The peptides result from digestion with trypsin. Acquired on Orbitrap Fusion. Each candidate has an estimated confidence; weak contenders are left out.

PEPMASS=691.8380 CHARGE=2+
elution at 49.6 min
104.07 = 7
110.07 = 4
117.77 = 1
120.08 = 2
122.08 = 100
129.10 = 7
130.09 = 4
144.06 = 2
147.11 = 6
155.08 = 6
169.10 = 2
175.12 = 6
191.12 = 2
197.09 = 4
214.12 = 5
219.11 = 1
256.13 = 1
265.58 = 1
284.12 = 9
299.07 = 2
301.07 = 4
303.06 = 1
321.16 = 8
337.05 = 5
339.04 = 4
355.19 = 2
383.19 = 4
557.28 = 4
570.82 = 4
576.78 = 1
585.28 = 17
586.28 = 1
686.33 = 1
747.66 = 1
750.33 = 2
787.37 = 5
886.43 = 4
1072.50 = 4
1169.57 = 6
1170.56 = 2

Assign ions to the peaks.
147.11 y1, 321.16 y2, 557.28 y4, 686.33 y5, 787.37 y6, 886.43 y7, 1072.50 y9, 1169.57 y10, 585.28 y10(2+), 214.12 b2, 129.10 y1-H2O, 130.09 y1-NH3, 197.09 b2-NH3, 284.12 internal PGE, 383.19 internal PGEV, 110.07 Imm-H

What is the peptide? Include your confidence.
VNPGEVTEHVC(pam)K
P(correct): 90%

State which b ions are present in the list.
b2.

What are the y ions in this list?
y1, y2, y4, y5, y6, y7, y9 and y10.